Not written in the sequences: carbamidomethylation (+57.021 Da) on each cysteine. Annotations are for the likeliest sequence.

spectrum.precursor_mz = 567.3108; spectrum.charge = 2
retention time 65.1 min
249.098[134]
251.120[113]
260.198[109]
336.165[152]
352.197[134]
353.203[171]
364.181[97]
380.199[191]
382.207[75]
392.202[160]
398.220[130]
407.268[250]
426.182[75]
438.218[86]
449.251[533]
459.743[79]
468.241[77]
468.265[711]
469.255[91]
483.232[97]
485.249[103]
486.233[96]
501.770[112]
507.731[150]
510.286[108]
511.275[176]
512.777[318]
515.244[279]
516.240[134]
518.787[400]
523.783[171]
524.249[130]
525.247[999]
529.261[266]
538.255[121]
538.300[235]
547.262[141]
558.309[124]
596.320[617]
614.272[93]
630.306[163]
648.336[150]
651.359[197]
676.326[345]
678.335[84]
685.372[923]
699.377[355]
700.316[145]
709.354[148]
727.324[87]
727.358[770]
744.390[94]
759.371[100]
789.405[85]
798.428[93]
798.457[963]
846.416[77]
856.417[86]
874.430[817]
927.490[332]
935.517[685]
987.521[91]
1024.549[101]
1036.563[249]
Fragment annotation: 798.457 y6, 685.372 y5, 874.430 b7, 727.358 b6, 468.265 y7^2, 935.517 y7, 596.320 b5, 449.251 b4, 518.787 y8^2, 529.261 int(HLFM), 407.268 y3, 1036.563 y8, 538.300 y4, 392.202 int(LFM), 336.165 b3, 709.354 b6-H2O, 352.197 int(THL), 398.220 int(HLF), 558.309 prec-H2O^2, 260.198 y2, 485.249 b8-H2O^2, 364.181 b6^2, 987.521 b8, 856.417 b7-H2O, 459.743 y7-NH3^2, 426.182 int(FMF)
Top candidate: PTHLFMFIK
Probability: 99%
Monoisotopic mass: 1132.6103 Da | Error: -2.9 ppm | Intensity explained: 58% | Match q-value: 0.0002 | Peptide ends: one end was not made by the enzyme

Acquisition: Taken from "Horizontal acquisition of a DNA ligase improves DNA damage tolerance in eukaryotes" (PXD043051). Sampled organism(s): Adineta vaga. The peptides result from digestion with trypsin. For these measurements the instrument was timsTOF Pro.